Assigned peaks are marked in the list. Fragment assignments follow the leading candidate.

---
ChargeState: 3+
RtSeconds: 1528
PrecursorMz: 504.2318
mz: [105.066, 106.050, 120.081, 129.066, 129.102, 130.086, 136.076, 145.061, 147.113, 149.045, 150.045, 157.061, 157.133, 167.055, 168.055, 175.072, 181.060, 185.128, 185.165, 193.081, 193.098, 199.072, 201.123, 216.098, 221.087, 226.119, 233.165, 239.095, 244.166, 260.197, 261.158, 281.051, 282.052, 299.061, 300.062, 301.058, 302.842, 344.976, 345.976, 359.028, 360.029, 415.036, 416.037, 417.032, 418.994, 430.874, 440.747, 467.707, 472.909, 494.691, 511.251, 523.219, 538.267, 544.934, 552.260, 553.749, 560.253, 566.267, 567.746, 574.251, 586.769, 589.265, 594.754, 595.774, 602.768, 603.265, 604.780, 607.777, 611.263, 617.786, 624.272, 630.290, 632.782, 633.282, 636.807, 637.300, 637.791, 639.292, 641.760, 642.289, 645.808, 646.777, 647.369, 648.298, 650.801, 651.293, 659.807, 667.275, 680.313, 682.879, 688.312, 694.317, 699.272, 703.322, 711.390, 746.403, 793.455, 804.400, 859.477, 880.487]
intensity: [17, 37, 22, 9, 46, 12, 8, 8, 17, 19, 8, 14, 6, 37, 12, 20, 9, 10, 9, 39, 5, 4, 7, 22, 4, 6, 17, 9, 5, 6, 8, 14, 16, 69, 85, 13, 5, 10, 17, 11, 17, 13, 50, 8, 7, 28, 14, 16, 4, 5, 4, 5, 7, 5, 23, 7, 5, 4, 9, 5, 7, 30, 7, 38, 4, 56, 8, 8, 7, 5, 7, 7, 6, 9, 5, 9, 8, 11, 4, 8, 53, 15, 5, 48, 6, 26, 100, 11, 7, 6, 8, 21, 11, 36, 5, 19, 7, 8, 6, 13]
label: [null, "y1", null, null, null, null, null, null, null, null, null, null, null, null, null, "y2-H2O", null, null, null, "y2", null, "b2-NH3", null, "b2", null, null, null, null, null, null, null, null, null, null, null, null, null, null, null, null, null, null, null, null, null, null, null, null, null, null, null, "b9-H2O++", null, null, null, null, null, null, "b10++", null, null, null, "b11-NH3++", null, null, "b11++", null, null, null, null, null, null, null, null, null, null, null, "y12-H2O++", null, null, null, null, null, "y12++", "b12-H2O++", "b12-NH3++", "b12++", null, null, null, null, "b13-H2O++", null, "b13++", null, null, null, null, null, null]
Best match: SQAQQPQKEAALSS and a calcium ion in place of two protons (+37.947 Da), position not fixed by the fragments 35%; else something else 65%

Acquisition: The sample material stems from Mus musculus. Digestion protease: trypsin. The instrument was Q Exactive HF-X, and the fragmentation method was HCD.